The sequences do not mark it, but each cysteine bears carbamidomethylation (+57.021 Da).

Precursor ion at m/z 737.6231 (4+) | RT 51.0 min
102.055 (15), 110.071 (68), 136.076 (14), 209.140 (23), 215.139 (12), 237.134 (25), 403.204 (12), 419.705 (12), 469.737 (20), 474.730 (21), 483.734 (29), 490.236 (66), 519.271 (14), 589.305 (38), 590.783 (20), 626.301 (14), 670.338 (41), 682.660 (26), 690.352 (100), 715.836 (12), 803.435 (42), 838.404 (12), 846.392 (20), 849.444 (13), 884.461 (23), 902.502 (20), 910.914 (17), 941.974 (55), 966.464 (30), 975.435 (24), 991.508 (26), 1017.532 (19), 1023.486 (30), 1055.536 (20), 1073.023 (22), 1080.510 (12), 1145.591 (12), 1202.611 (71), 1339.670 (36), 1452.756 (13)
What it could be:
- HVDKGTAEGAVDAMLLHGQDVITVSNGGR	very high
Mods: none; Chemical formula: C123H203N39O43S; Share of listed intensity explained: 88%; Bond coverage: 17 of 28; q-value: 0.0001; Source protein: ER membrane protein complex subunit 1 (EMC1, Q8N766); Residues: 77-105; Organism: Homo sapiens; Order not fixed by the main ion series: H1-V2, D3-E8, G9-A10, M14-L15, N26-R29
Peak annotations:
mz,ion
102.06,immonium E
110.07,immonium H
209.14,a2
215.14,internal IT
237.13,b2
403.20,y4
419.71,b8++
474.73,b10-H2O++
483.73,b10++
490.24,y5
519.27,b5-H2O
589.31,y6
590.78,b12++
626.30,b13++
670.34,y13++
682.66,b20+++
690.35,y7
803.44,y8
838.40,b8
884.46,y17++
902.50,y9
941.97,y18++
966.46,b10
991.51,y19++
1017.53,y10
1023.49,b20++
1055.54,y21++
1073.02,b21++
1145.59,y11
1202.61,y12
1339.67,y13
1452.76,y14

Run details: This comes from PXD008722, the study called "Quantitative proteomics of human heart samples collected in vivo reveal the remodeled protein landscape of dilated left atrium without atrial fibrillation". Material from Homo sapiens was analysed. Recorded for this sample: material: right atrium biopsy; clinical group: mitral valve regurgitation; fraction: 10. The protease used was trypsin. Tandem mass spectra were obtained on Q Exactive by means of HCD fragmentation.